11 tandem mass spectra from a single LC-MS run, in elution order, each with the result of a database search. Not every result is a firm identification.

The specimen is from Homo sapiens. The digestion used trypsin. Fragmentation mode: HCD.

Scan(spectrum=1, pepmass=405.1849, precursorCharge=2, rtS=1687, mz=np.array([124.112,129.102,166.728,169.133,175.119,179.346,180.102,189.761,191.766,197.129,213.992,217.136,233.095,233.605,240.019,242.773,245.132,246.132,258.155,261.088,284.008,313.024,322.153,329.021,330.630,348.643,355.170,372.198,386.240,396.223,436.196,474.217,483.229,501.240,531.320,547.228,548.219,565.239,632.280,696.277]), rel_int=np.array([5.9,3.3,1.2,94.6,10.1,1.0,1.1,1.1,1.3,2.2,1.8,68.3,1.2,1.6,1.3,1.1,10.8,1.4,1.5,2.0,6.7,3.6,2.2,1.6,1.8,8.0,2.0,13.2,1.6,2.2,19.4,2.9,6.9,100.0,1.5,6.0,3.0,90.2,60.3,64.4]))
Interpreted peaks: 175.119 -> y1 | 322.153 -> y2 | 436.196 -> y3 | 565.239 -> y4 | 696.277 -> y5 | 348.643 -> y5(2+) | 245.132 -> b2 | 258.155 -> y2-64 | 372.198 -> y3-64 | 501.240 -> y4-64 | 547.228 -> y4-18 | 632.280 -> y5-64 | 217.136 -> a2 | 233.095 -> internal ME-28 | 261.088 -> internal ME
Interpretation: LMENM[Oxidation]R (prob. 99%)
Calculated mass: 808.3571 Da | Explained intensity: 75% | Bond coverage: 5 of 5 | Residues whose order the peaks leave open: none

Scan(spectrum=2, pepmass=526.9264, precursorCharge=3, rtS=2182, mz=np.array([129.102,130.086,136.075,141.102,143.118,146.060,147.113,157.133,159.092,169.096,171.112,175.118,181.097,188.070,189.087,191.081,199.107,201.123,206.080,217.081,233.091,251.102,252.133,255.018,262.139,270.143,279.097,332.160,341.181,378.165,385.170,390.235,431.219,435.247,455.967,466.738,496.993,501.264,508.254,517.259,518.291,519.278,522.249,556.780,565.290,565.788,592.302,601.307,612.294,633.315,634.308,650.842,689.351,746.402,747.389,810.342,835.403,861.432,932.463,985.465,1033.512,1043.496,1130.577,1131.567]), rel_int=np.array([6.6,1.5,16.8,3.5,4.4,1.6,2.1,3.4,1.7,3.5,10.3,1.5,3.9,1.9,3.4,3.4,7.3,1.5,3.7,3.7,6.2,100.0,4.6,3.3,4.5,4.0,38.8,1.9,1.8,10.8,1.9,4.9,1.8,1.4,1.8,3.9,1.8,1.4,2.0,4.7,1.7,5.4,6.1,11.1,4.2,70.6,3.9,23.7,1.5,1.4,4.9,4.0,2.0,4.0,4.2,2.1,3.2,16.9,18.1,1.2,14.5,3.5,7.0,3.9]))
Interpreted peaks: 147.113 -> y1 | 262.139 -> y2 | 390.235 -> y3 | 519.278 -> y4 | 634.308 -> y5 | 747.389 -> y6 | 861.432 -> y7 | 431.219 -> y7(2+) | 932.463 -> y8 | 466.738 -> y8(2+) | 1033.512 -> y9 | 517.259 -> y9(2+) | 1130.577 -> y10 | 565.788 -> y10(2+) | 601.307 -> y11(2+) | 650.842 -> y12(2+) | 279.097 -> b2 | 378.165 -> b3 | 129.102 -> y1-18 | 130.086 -> y1-17 | 501.264 -> y4-18 | 508.254 -> y9-18(2+) | 556.780 -> y10-18(2+) | 592.302 -> y11-18(2+) | 251.102 -> a2 | 141.102 -> internal AP-28 | 143.118 -> internal VA-28 | 169.096 -> internal AP | 171.112 -> internal VA | 181.097 -> internal PT-18 | 199.107 -> internal PT | 252.133 -> internal APT-18 | 270.143 -> internal APT | 341.181 -> internal APTA | 612.294 -> internal PTANLD | 136.075 -> imm. Y
Interpretation: DYVAPTANLDQ[Deamidated]KDK (prob. 75%); or DYVAPTAN[Deamidated]LDQKDK (prob. 25%)

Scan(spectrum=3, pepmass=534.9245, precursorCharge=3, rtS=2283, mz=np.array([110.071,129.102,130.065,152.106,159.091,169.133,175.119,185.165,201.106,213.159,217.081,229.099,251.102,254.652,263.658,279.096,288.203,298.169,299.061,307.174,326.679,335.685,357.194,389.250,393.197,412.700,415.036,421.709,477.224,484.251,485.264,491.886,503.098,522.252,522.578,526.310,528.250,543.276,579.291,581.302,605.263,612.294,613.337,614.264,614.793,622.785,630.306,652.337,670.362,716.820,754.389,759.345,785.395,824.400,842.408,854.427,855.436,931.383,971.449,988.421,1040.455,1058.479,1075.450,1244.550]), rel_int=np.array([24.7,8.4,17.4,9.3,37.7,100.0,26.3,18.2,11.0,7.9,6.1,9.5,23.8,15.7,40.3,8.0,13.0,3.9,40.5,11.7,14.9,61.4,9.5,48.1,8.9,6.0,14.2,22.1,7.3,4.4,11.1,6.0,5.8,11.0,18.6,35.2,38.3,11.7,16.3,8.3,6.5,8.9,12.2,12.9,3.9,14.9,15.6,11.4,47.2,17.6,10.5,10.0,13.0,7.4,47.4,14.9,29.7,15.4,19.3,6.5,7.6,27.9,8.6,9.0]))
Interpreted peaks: 175.119 -> y1 | 288.203 -> y2 | 389.250 -> y3 | 526.310 -> y4 | 263.658 -> y4(2+) | 613.337 -> y5 | 307.174 -> y5(2+) | 670.362 -> y6 | 335.685 -> y6(2+) | 254.652 -> y4-18(2+) | 298.169 -> y5-18(2+) | 326.679 -> y6-18(2+) | 824.400 -> y8-17 | 412.700 -> y8-17(2+) | 477.224 -> y9-17(2+) | 110.071 -> imm. H | 159.091 -> imm. W
Interpretation: [Carbamyl]-KGMWSEGNGSHTIR (prob. 90%)
Calculated mass: 1601.7369 Da | Explained intensity: 35% | Bond coverage: 6 of 13 | Residues whose order the peaks leave open: K1-N8

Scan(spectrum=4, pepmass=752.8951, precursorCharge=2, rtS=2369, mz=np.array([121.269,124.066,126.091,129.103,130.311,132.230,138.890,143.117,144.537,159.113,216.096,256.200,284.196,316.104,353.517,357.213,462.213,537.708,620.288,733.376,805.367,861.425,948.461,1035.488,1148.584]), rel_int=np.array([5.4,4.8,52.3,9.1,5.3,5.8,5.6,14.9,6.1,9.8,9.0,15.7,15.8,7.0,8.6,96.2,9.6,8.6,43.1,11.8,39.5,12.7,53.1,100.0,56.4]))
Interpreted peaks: 462.213 -> y4 | 620.288 -> y6 | 733.376 -> y7 | 861.425 -> y8 | 948.461 -> y9 | 1035.488 -> y10 | 1148.584 -> y11 | 357.213 -> b3 | 129.103 -> y1-18 | 216.096 -> internal SQ
Interpretation: [Acetyl]-SVKLSSQISAGEEK (prob. 98%)
Calculated mass: 1503.7781 Da | Explained intensity: 66% | Bond coverage: 7 of 13 | Residues whose order the peaks leave open: S1-K3, S9-A10, G11-K14

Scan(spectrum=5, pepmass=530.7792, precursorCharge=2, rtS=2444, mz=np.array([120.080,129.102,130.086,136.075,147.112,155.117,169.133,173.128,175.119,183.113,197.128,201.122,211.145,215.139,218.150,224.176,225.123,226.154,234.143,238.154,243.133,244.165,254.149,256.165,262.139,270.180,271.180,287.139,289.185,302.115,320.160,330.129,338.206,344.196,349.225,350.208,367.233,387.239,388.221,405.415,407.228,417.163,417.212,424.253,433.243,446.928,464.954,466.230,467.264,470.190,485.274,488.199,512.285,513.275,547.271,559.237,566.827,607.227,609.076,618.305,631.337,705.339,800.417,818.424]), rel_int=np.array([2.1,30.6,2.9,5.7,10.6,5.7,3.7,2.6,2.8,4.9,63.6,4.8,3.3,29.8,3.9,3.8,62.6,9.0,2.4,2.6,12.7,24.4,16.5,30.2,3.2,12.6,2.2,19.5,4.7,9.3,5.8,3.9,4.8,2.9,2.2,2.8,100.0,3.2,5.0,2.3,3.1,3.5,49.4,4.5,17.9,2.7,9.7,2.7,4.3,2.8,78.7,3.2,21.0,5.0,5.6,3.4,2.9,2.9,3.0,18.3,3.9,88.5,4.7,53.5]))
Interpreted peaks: 147.112 -> y1 | 218.150 -> y2 | 289.185 -> y3 | 547.271 -> y5 | 618.305 -> y6 | 705.339 -> y7 | 818.424 -> y8 | 243.133 -> b2 | 129.102 -> y1-18 | 130.086 -> y1-17 | 201.122 -> y2-17 | 800.417 -> y8-18 | 225.123 -> b2-18 | 338.206 -> b3-18 | 215.139 -> a2 | 330.129 -> internal AEE | 417.163 -> internal SAEE
Interpretation: [Acetyl]-SLLSAEEAAK (prob. 99%)
Calculated mass: 1059.5448 Da | Explained intensity: 38% | Bond coverage: 7 of 9 | Residues whose order the peaks leave open: S1-L2

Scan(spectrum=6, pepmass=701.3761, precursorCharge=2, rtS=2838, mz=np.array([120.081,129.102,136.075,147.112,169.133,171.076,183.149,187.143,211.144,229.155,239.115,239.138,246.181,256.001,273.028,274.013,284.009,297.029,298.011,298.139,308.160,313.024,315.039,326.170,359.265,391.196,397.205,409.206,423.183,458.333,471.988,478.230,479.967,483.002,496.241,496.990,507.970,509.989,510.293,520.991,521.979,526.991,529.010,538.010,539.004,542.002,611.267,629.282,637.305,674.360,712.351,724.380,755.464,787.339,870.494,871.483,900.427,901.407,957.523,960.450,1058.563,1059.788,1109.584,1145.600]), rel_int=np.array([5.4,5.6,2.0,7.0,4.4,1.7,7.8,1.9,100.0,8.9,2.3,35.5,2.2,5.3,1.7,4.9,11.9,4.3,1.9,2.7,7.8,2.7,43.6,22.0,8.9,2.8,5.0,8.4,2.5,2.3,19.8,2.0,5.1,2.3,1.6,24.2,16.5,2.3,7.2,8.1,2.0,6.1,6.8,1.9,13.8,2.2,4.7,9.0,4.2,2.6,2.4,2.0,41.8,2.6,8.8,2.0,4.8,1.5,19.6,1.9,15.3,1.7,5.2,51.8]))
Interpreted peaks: 147.112 -> y1 | 246.181 -> y2 | 359.265 -> y3 | 458.333 -> y4 | 755.464 -> y7 | 870.494 -> y8 | 957.523 -> y9 | 1058.563 -> y10 | 1145.600 -> y11 | 129.102 -> y1-18 | 239.138 -> b2-18 | 326.170 -> b3-18 | 629.282 -> b6-18 | 229.155 -> a2 | 298.139 -> internal PAE | 397.205 -> internal PAEV | 510.293 -> internal PAEVL
Interpretation: [Acetyl]-TISTSDPAEVLVK (prob. 99%)
Calculated mass: 1400.7399 Da | Explained intensity: 40% | Bond coverage: 9 of 12 | Residues whose order the peaks leave open: T1-I2, P7-E9

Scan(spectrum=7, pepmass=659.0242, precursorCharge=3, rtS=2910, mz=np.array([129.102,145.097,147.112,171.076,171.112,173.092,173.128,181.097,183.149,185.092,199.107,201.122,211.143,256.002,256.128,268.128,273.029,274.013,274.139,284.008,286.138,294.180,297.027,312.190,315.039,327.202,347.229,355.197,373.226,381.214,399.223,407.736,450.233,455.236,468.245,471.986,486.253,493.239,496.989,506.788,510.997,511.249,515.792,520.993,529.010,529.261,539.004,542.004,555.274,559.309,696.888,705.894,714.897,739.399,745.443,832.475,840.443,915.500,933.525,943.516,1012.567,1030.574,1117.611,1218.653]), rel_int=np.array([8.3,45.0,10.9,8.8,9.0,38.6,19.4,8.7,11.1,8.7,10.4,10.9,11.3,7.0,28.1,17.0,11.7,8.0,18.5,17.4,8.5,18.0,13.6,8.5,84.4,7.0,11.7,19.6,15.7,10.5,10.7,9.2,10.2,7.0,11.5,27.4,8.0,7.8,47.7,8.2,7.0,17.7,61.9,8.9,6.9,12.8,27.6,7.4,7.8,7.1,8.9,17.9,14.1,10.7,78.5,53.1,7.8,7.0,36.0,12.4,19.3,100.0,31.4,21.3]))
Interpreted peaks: 147.112 -> y1 | 347.229 -> y3 | 745.443 -> y7 | 373.226 -> y7(2+) | 832.475 -> y8 | 933.525 -> y9 | 1030.574 -> y10 | 515.792 -> y10(2+) | 1117.611 -> y11 | 559.309 -> y11(2+) | 1218.653 -> y12 | 714.897 -> y14(2+) | 173.092 -> b2 | 274.139 -> b3 | 129.102 -> y1-18 | 407.736 -> y8-18(2+) | 1012.567 -> y10-18 | 506.788 -> y10-18(2+) | 705.894 -> y14-18(2+) | 256.128 -> b3-18 | 355.197 -> b4-18 | 529.261 -> b6-18 | 739.399 -> b8-18 | 840.443 -> b9-18 | 145.097 -> a2 | 171.112 -> internal PT-28 | 173.128 -> internal TV-28 | 181.097 -> internal PT-18 | 183.149 -> internal PL-28 | 185.092 -> internal SP | 199.107 -> internal PT | 201.122 -> internal TV | 211.143 -> internal PL | 268.128 -> internal TSP-18 | 286.138 -> internal TSP | 294.180 -> internal PLT-18 | 312.190 -> internal PLT | 399.223 -> internal SPLT | 486.253 -> internal PSTLS
Interpretation: TATVSSPLTSPTSPSTLSLK (prob. 99%)
Calculated mass: 1974.0521 Da | Explained intensity: 68% | Bond coverage: 11 of 19 | Residues whose order the peaks leave open: T1-A2, V4-S6, P7-L8, P14-L17, S18-L19

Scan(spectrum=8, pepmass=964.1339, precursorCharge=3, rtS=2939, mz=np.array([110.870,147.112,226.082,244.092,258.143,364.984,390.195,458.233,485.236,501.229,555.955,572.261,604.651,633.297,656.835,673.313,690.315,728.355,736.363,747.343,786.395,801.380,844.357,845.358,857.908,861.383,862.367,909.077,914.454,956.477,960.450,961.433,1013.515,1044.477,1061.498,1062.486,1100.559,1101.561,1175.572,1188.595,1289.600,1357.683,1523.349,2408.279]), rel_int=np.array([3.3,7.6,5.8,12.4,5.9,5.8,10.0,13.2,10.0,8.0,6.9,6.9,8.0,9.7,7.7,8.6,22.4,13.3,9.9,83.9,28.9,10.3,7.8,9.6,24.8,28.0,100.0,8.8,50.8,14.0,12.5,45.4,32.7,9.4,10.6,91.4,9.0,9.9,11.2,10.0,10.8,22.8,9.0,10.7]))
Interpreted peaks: 147.112 -> y1 | 390.195 -> y3 | 633.297 -> y5 | 690.315 -> y6 | 747.343 -> y7 | 861.383 -> y8 | 960.450 -> y9 | 1061.498 -> y10 | 258.143 -> y2-18 | 844.357 -> y8-17 | 1044.477 -> y10-17 | 728.355 -> b15-18(2+)
Interpretation: [Acetyl]-SGKGDSTLQVSSGLNENLTVNGGGWNEK (prob. 90%)
Calculated mass: 2889.3741 Da | Explained intensity: 26% | Bond coverage: 8 of 27 | Residues whose order the peaks leave open: S1-L18, G24-W25, N26-E27

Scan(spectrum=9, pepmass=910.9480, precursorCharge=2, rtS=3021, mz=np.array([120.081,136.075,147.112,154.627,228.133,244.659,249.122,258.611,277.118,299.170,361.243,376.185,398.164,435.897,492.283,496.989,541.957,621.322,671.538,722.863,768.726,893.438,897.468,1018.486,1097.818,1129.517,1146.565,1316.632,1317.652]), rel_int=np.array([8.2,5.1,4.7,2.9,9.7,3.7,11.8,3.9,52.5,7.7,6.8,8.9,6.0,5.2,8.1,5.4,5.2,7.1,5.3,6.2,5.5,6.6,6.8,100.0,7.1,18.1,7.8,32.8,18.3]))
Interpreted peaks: 147.112 -> y1 | 361.243 -> y3 | 492.283 -> y4 | 621.322 -> y5 | 1018.486 -> y9 | 1316.632 -> y12 | 722.863 -> y13(2+) | 277.118 -> b2 | 376.185 -> b3 | 1129.517 -> y10-17 | 249.122 -> a2 | 228.133 -> internal VQ | 299.170 -> internal QGL | 398.164 -> internal PNGE | 120.081 -> imm. F
Interpretation: FEVQGLQPNGEEMTLK via the M+1 peak (prob. 90%)
Calculated mass: 1818.8822 Da | Explained intensity: 76% | Bond coverage: 8 of 15 | Residues whose order the peaks leave open: F1-E2, G5-Q7, P8-E11, T14-L15

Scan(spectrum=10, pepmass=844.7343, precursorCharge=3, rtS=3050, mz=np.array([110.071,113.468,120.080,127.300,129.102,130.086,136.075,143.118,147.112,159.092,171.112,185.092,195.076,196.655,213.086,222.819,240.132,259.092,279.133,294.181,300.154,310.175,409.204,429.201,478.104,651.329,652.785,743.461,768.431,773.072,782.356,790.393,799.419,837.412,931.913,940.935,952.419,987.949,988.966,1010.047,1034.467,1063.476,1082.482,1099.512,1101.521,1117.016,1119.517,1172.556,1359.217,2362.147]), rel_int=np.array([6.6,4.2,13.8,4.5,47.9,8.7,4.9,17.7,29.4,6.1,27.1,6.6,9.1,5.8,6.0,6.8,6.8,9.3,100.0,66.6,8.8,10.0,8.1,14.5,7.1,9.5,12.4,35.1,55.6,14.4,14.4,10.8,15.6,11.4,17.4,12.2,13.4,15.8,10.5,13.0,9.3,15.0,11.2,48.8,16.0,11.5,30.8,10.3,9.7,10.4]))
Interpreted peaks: 147.112 -> y1 | 294.181 -> y2 | 409.204 -> y3 | 651.329 -> y5 | 837.412 -> y7 | 952.419 -> y8 | 652.785 -> y11(2+) | 987.949 -> y16(2+) | 171.112 -> b2 | 300.154 -> b3 | 429.201 -> b4 | 799.419 -> b7 | 790.393 -> b13(2+) | 940.935 -> b16(2+) | 1119.517 -> b19(2+) | 129.102 -> y1-18 | 130.086 -> y1-17 | 1063.476 -> y9-17 | 1172.556 -> y19-17(2+) | 931.913 -> b16-18(2+) | 988.966 -> b17-17(2+) | 143.118 -> a2 | 259.092 -> internal EE | 110.071 -> imm. H | 120.080 -> imm. F | 159.092 -> imm. W
Interpretation: AVEEKIEWLESHQDADIEDFK via the M+1 peak (prob. 90%)
Calculated mass: 2530.1864 Da | Explained intensity: 52% | Bond coverage: 12 of 20 | Residues whose order the peaks leave open: A1-V2, I6-E7, W8-E10, S11-Q13, A15-D16, I17-E18

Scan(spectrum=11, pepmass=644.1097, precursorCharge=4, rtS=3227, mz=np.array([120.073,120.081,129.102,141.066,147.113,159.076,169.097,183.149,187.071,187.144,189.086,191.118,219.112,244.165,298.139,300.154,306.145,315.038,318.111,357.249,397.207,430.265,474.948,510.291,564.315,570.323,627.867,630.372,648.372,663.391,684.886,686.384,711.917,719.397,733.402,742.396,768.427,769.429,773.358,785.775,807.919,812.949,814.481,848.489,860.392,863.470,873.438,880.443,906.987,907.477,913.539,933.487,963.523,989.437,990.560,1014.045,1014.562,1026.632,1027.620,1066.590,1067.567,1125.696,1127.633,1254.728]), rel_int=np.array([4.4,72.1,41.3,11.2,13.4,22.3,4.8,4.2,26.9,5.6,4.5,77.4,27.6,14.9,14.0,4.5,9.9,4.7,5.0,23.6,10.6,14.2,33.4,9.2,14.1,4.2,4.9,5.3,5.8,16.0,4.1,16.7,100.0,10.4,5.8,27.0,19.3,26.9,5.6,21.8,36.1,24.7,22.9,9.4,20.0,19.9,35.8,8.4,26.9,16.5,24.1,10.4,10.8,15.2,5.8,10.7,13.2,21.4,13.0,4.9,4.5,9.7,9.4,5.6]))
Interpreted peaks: 147.113 -> y1 | 357.249 -> y3 | 686.384 -> y6 | 814.481 -> y7 | 913.539 -> y8 | 1026.632 -> y9 | 1125.696 -> y10 | 1254.728 -> y11 | 627.867 -> y11(2+) | 663.391 -> y12(2+) | 711.917 -> y13(2+) | 474.948 -> y13(3+) | 769.429 -> y14(2+) | 812.949 -> y15(2+) | 863.470 -> y16(2+) | 906.987 -> y17(2+) | 963.523 -> y18(2+) | 1014.045 -> y19(2+) | 785.775 -> y22(3+) | 219.112 -> b2 | 306.145 -> b3 | 648.372 -> b6 | 848.489 -> b8 | 129.102 -> y1-18 | 191.118 -> a2 | 169.097 -> internal PA | 189.086 -> internal ST | 298.139 -> internal PAE | 300.154 -> internal AEV | 397.207 -> internal PAEV | 430.265 -> internal SLKT | 510.291 -> internal PAEVL | 120.081 -> imm. F
Interpretation: AFSLKTISTSDPAEVLVKNSQPIK (prob. 99%)
Calculated mass: 2572.4112 Da | Explained intensity: 66% | Bond coverage: 18 of 23 | Residues whose order the peaks leave open: A1-F2, L4-K5, N19-Q21, P22-I23